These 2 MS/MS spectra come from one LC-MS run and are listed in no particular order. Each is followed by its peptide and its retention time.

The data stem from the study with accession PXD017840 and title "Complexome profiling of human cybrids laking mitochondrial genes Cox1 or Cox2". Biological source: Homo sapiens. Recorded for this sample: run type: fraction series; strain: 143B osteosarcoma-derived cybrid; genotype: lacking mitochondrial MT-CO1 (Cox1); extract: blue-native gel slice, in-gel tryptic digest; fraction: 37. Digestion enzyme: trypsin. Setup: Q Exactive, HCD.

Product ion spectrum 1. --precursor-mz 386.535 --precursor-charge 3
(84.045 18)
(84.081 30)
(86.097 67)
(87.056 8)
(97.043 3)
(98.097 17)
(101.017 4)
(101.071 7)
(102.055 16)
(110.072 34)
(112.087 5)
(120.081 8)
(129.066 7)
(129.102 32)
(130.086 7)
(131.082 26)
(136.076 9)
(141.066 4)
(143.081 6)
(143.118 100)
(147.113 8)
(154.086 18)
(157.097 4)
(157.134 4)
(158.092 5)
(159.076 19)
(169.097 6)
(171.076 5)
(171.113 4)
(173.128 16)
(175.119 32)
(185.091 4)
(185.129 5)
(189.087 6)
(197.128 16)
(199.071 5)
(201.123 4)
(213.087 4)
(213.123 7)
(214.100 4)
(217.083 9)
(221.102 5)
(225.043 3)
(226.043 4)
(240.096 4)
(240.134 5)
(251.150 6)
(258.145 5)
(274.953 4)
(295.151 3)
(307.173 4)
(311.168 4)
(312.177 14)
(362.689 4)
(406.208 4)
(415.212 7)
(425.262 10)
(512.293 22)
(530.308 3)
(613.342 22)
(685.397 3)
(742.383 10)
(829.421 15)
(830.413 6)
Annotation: y1 +R (175.119); y2 +H (312.177); y3 +L (425.262); y4 +S (512.293); y5 +T (613.342); y5 2+ (307.173); y6 +E (742.383); y7 +S (829.421); y7 2+ (415.212); b1 +[Carbamidomethyl]-L (171.113); b2 +S (258.145); y1-NH3 (158.092); y2-NH3 (295.151); y6-H2O 2+ (362.689); y7-H2O 2+ (406.208); b2-H2O (240.134); b3-H2O (311.168); a1 (143.118); int SA-CO (131.082); int SA-H2O (141.066); int SA (159.076); int TS-H2O (171.076); int SL-CO (173.128); int TS (189.087); int SE-H2O (199.071); int SL (201.123); int SE (217.083); int LH (251.150); immonium E-H2O (84.045); immonium L/I (86.097); immonium E (102.055); immonium H (110.072); immonium R-NH3 (112.087)
Matches:
1. [Carbamidomethyl]-LSASETSLHR (85%)
Retention time: 15.3 min

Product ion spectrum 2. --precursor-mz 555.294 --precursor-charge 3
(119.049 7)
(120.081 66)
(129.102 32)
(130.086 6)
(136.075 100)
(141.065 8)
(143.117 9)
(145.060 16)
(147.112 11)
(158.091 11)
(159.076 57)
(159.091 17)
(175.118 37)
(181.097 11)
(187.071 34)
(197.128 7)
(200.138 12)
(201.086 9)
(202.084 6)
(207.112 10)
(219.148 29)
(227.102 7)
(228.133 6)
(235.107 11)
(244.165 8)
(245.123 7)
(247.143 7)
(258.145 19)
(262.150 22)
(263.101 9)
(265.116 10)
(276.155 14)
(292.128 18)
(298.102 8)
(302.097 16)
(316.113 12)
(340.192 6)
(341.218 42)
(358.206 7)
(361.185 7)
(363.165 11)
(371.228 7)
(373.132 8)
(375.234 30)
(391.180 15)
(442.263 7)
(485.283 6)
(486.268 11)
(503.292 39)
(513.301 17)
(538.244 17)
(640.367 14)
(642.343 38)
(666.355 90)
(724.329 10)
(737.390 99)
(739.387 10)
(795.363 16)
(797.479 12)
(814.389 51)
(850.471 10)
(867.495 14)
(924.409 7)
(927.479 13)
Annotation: y1 +R (175.118); y2 +S (262.150); y3 +L (375.234); y4 +Q (503.292); y5 +Y (666.355); y6 +A (737.390); y7 +I (850.471); b3 +KLE (371.228); b4 +A (442.263); b5 +A (513.301); b6 +E (642.343); b7 +D[Carbamidomethyl] (814.389); b8 +I (927.479); y1-NH3 (158.091); y2-NH3 (245.123); y3-NH3 (358.206); y4-H2O (485.283); y4-NH3 (486.268); int EA (201.086); int AY-CO (207.112); int AY (235.107); int YQ (292.128); int ED[Carbamidomethyl] (302.097); int AYQ (363.165); int AED[Carbamidomethyl] (373.132); immonium Y (136.075)
Matches:
1. KLEAAED[Carbamidomethyl]IAYQLSR (85%)
Retention time: 24.2 min